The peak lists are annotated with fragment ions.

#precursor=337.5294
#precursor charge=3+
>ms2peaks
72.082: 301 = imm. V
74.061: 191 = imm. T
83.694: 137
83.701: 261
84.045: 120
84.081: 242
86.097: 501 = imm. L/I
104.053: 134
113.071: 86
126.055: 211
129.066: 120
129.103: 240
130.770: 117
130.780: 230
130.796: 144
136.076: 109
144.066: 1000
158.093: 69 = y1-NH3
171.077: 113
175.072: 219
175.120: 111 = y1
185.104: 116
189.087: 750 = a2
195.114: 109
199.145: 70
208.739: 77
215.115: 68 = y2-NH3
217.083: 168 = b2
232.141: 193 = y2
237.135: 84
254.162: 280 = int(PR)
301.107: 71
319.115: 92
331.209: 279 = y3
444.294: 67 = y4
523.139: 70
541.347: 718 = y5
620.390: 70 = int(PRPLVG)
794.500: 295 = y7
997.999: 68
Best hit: DTPRPLVGR
Assignment confidence: 0.99
Competing matches: none found
Chemical formula: C43H75N15O13; Calculated mass: 1009.5669 Da; Explained intensity: 49%; Backbone bonds with an ion: 6 of 8; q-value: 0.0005; Protein match: Serine/threonine-protein kinase mTOR (MTOR, P42345); Taxon: Homo sapiens; Neutral mass: 1009.566 Da; Order taken from the database: D1-T2, P3-R4

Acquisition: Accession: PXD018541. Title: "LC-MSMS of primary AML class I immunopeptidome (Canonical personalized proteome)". The sample originates from Homo sapiens. The sample: material: leukemic blasts; clinical group: acute myeloid leukemia; extract: MHC class I peptides. Protease treatment was omitted before the peptides were measured. Note that the instrument was Q Exactive HF.